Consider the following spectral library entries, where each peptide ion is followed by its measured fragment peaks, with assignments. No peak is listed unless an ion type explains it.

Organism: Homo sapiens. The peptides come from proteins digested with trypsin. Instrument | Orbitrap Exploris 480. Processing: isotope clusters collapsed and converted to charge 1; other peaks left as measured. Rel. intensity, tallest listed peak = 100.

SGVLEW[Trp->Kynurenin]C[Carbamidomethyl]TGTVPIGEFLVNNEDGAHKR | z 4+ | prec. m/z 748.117
[1586.772,6%] (y14 iso1)
[1585.771,5%] (y14)
[1399.707,7%] (y12)
[1252.637,9%] (y11)
[1176.533,6%] (b11-H2O)
[1139.555,21%] (y10)
[1095.479,8%] (b10)
[1077.463,16%] (b10-H2O)
[1040.488,28%] (y9)
[1023.464,6%] (y9-NH3)
[926.445,9%] (y8)
[898.458,100%] (y16^2+)
[889.948,6%] (y16-NH3^2+)
[849.931,10%] (y15^2+)
[812.401,6%] (y7)
[793.390,39%] (y14^2+)
[784.877,5%] (y14-NH3^2+)
[764.878,5%] (y13^2+)
[700.357,10%] (y12^2+)
[683.359,11%] (y6)
[676.332,4%] (b6)
[657.362,7%] (internal PIGEFL)
[599.308,47%] (y16^3+)
[570.282,7%] (y10^2+)
[568.332,21%] (y5)
[544.278,7%] (internal PIGEF)
[486.256,11%] (b5)
[447.224,7%] (internal IGEF)
[440.276,4%] (y3)
[397.208,13%] (internal PIGE)
[357.213,8%] (b4)
[334.140,10%] (internal GEF)
[303.214,5%] (y2)
[268.166,6%] (internal PIG)
[244.129,26%] (b3)
[243.133,6%] (internal LE)
[215.139,6%] (internal LE-CO)
[211.144,12%] (internal PI)
Match confidence: probable, 90%